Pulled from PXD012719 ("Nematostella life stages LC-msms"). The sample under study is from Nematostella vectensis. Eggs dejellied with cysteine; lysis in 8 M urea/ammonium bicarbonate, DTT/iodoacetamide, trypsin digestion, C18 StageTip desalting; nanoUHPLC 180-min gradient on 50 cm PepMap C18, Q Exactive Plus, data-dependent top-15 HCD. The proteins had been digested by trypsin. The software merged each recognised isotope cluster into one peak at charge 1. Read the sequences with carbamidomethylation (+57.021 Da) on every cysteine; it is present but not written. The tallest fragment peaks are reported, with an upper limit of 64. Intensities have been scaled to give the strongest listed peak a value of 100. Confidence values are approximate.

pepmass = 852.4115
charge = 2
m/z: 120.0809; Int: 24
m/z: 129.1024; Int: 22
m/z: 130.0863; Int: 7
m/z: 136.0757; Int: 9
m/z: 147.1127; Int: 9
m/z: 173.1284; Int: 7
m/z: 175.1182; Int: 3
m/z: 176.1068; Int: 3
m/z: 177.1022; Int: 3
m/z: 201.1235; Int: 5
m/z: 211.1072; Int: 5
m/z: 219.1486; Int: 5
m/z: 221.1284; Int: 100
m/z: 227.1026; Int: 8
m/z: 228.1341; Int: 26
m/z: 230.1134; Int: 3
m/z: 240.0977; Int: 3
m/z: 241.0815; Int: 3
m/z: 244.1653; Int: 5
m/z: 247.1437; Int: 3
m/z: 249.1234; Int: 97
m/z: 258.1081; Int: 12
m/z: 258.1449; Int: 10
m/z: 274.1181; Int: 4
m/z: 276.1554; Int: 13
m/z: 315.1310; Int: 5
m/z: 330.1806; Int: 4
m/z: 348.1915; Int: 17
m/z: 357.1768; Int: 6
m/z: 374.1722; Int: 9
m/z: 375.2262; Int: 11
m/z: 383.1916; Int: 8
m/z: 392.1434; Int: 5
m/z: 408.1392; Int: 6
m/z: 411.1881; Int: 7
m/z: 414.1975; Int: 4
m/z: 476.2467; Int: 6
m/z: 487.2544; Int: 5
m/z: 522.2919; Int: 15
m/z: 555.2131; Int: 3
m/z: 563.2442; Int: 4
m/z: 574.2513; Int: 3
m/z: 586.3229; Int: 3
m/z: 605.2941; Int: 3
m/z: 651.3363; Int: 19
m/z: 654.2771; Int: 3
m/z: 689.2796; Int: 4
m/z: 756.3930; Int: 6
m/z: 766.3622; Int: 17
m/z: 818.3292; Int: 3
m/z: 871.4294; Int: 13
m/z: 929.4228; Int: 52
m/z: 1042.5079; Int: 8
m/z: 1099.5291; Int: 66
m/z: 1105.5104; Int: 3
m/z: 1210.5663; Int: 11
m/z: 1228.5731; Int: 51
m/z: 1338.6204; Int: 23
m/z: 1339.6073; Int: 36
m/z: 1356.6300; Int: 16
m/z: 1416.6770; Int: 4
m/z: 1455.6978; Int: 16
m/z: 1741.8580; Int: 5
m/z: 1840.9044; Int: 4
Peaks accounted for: y1 147.1127, y2 276.1554, y3 375.2262, y4 522.2919, y5 651.3363, y6 766.3622, y7 929.4228, y8 1042.5079, y9 1099.5291, y10 1228.5731, y11 1356.6300, y12 1455.6978, b2 249.1234, b3 348.1915, b4 476.2467, b5 605.2941, y1-H2O 129.1024, y1-NH3 130.0863, y2-H2O 258.1449, y10-H2O 1210.5663, y11-H2O 1338.6204, y11-NH3 1339.6073, b3-H2O 330.1806, a2 221.1284, internal FV-CO 219.1486, internal VQ 228.1341, internal QE-CO 230.1134, internal QE-H2O 240.0977, internal FV 247.1437, internal QE 258.1081, internal QEG 315.1310, internal VQE 357.1768, internal DEF 392.1434, internal YDE 408.1392, internal VQEG 414.1975, Imm-F 120.0809, Imm-Y 136.0757
Putative peptide: TFVQEGIYDEFVEK (confidence 99%)
Theoretical neutral mass: 1702.8090 Da; Error: -0.3 ppm; Explained intensity: 85%; Cleavages seen: 12 of 13; Protein match: Aldehyde dehydrogenase domain-containing protein (NEMVEDRAFT_v1g179476, A7RLS5); Species: Nematostella vectensis; Observed mass: 1702.808 Da; Order not fixed by the main ion series: T1-F2